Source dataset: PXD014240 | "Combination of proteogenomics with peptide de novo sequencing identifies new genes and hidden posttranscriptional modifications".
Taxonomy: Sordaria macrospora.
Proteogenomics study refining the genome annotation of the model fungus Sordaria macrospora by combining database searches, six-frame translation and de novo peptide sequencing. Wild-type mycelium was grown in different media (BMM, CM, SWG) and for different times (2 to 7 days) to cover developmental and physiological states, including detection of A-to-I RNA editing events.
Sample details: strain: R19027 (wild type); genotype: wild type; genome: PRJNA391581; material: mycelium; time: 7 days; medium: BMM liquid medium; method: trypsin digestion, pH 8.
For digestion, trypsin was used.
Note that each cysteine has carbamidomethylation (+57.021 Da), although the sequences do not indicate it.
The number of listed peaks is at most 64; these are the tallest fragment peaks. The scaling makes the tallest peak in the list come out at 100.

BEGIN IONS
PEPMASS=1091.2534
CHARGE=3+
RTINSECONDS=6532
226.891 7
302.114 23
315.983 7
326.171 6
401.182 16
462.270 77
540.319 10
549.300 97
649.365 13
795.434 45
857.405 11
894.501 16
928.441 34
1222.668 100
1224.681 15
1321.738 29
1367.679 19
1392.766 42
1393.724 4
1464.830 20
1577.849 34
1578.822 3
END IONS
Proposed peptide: WDVVDNKAPVELTNLNAAVTNLVFVSPFAK
Estimated confidence: 0.90
Next best: none close
Modified residues: none; Chemical formula: C151H235N37O44; Share of listed intensity explained: 84%; Bonds covered: 12 of 29; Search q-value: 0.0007; Protein: Pre-rRNA-processing protein IPI3 (SMACR_01251, A0A8S8ZHH3); Observed mass: 3270.738 Da; Residues the ladder does not order: W1-D2, V4-K7, P9-L15, N16-A17, T20-L22, F24-V25, P27-K30
Fragment assignments: b2 302.114 | int PVE 326.171 | b3 401.182 | y4 462.270 | y5 549.300 | y7 795.434 | b7 857.405 | y8 894.501 | b8 928.441 | y11 1222.668 | y12 1321.738 | y13 1392.766 | y15 1577.849